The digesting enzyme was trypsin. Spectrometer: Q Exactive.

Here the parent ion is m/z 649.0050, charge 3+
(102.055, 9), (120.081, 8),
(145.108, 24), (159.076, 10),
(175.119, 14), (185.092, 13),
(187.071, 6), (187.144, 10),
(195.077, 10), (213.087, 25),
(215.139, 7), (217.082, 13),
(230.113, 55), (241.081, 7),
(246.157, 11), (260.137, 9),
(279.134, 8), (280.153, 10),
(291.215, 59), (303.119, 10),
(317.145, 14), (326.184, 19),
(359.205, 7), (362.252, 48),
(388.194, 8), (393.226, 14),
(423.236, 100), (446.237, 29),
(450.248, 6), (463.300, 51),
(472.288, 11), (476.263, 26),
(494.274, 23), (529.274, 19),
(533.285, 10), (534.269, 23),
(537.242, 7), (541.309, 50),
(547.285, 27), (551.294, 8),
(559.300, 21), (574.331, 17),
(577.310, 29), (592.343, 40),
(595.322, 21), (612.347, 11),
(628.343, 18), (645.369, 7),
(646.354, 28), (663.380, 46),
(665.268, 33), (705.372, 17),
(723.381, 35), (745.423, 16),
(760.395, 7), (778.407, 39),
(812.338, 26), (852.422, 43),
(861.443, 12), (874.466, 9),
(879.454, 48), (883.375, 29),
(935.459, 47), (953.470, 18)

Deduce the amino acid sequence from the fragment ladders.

The precursor ion (m/z 649.0050, charge 3+) has a neutral mass of 1943.993 Da.

The y-ion series, read from the C-terminus, with a start of 19.018 (water plus a proton):
y1 291.215: +272.197 = K(+144.10)
y2 362.252: +71.037 = A
y3 463.300: +101.048 = T
y4 592.343: +129.043 = E
y5 663.380: +71.037 = A
y6 778.407: +115.027 = possibly D
y7 879.454: +101.047 = T
Between the last y ion and the whole peptide (MH+): 1065.55 = an unresolved gap

b fragments, read from the N-terminus, starting with one proton (1.007):
b1 246.157: +245.150 = T with the terminal +144.10
b2 393.226: +147.069 = F
b3 494.274: +101.048 = T
b4 595.322: +101.048 = T
b5 723.381: +128.059 = Q
b6 852.422: +129.041 = E
b7 953.470: +101.048 = T

Across the two ladders, b 953.470 to the complement of y 879.454: 113.08 = L/I

That gives (+144.10)-TFTTQETLT(115.027 Da)AETAK(+144.10); these steps do not settle the rest. L = Leu or Ile.

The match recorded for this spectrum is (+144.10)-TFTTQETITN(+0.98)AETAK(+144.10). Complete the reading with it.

115.027 = N(+0.98) (calculated 115.027)
The whole peptide comes to 1943.993 Da, against 1943.993 measured.

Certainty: almost certain
Ion assignments: 291.22 y1, 362.25 y2, 463.30 y3, 592.34 y4, 663.38 y5, 778.41 y6, 879.45 y7, 246.16 b1, 393.23 b2, 494.27 b3, 595.32 b4, 723.38 b5, 852.42 b6, 953.47 b7, 574.33 y4-H2O, 645.37 y5-H2O, 646.35 y5-NH3, 760.40 y6-H2O, 861.44 y7-H2O, 476.26 b3-H2O, 577.31 b4-H2O, 705.37 b5-H2O, 935.46 b7-H2O, 159.08 internal N(+0.98)A-CO, 187.07 internal N(+0.98)A, 187.14 internal TI-CO, 215.14 internal TI, 217.08 internal TN(+0.98), 230.11 internal TQ, 102.06 immonium E, 120.08 immonium F, 145.11 intact tag